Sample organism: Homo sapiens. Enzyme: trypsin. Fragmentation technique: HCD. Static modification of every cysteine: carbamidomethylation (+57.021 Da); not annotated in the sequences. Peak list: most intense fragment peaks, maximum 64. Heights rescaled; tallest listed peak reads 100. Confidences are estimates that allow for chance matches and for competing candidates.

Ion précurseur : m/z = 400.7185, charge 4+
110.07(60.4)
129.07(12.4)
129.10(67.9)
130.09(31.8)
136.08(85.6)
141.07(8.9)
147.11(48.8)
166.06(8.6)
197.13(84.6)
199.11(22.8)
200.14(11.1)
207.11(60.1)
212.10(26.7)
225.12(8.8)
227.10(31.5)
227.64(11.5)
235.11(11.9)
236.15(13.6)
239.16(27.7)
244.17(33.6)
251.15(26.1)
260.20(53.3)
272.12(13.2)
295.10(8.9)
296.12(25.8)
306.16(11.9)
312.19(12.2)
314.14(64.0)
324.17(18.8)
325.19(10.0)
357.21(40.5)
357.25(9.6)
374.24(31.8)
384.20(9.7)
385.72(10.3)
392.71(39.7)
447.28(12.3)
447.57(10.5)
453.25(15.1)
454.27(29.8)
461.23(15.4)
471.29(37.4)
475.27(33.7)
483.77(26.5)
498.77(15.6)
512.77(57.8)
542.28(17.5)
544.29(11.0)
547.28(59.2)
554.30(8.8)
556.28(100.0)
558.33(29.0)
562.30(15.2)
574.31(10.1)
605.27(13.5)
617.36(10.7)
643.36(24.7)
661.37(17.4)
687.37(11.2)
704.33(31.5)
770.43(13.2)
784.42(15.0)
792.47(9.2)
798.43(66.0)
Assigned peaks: 147.11 y1 +K; 260.20 y2 +L; 374.24 y3 +N; 471.29 y4 +P; 236.15 y4^2; 558.33 y5 +S; 687.37 y6 +E; 784.42 y7 +P; 392.71 y7^2; 554.30 y10^2 +SVH; 453.25 y12^3 +LH; 129.10 y1-H2O; 130.09 y1-NH3; 357.21 y3-NH3; 454.27 y4-NH3; 227.64 y4-NH3^2; 384.20 y7-NH3^2; 225.12 b2-H2O; 475.27 b4-H2O; 562.30 b5-H2O; 661.37 b6-H2O; 798.43 b7-H2O; 512.77 b9-H2O^2; 556.28 b10-H2O^2; 199.11 PE-CO internal; 212.10 PN internal; 227.10 PE internal; 251.15 LH internal; 296.12 PES-H2O internal; 306.16 HSV-H2O internal; 314.14 PES internal; 324.17 HSV internal; 325.19 PNL internal; 461.23 HSVH internal; 110.07 imm(H)
Candidate: ELLHSVHPESPNLK (secure)
Modified residues: none
Molecular formula: C71H114N20O22
Explained intensity: 63%
Protein: Phosphatidylinositol-3,5-bisphosphate 3-phosphatase MTMR6 (MTMR6, Q9Y217)
Organism: Homo sapiens
Measured neutral mass: 1598.845 Da
Order taken from the database: E1-L2, L3-H4, S5-H7